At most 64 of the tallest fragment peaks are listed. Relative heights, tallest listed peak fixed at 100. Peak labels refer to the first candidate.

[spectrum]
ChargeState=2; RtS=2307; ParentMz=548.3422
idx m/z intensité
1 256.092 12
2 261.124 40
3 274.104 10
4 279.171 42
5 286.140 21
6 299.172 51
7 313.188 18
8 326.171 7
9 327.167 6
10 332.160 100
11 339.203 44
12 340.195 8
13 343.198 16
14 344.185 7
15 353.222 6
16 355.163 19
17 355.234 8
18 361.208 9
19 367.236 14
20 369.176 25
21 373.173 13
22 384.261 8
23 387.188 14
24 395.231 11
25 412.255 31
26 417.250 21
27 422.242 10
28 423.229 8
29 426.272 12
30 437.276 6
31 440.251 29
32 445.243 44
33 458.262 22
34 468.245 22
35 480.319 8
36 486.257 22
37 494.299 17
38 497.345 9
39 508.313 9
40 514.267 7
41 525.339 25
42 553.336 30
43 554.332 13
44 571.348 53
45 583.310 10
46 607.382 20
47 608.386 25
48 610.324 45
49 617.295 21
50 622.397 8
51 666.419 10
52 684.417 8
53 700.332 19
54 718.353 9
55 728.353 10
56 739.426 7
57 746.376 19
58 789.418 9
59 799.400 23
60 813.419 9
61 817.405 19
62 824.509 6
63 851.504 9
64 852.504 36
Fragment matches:
m/z 361.208: y3
m/z 571.348: y5
m/z 299.172: b3
m/z 412.255: b4
m/z 525.339: b5
m/z 622.397: b6
m/z 343.198: y3-H2O
m/z 344.185: y3-NH3
m/z 553.336: y5-H2O
m/z 666.419: y6-H2O
m/z 395.231: b4-NH3
m/z 508.313: b5-NH3
m/z 384.261: a4
m/z 497.345: a5
m/z 313.188: int AQL
m/z 339.203: int PLQ
m/z 355.234: int QLL
m/z 426.272: int AQLL
m/z 440.251: int PLQT
Candidate: VAQLLPLQTL (0.99)
Bonds covered: 5 of 9 | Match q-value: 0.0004 | Protein match: ATP synthase gamma chain (atpG, Q1CX34) | Protein positions: 186-195 | Observed mass: 1094.670 Da | Order not fixed by the main ion series: V1-Q3, Q8-L10

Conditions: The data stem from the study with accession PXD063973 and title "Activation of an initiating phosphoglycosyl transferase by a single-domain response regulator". The sample derives from Myxococcus xanthus DK 1622. Sample details: strain: DK1622 background; material: cells. The digest was prepared with trypsin. The instrument in this experiment was Orbitrap Exploris 480; ions were fragmented by HCD.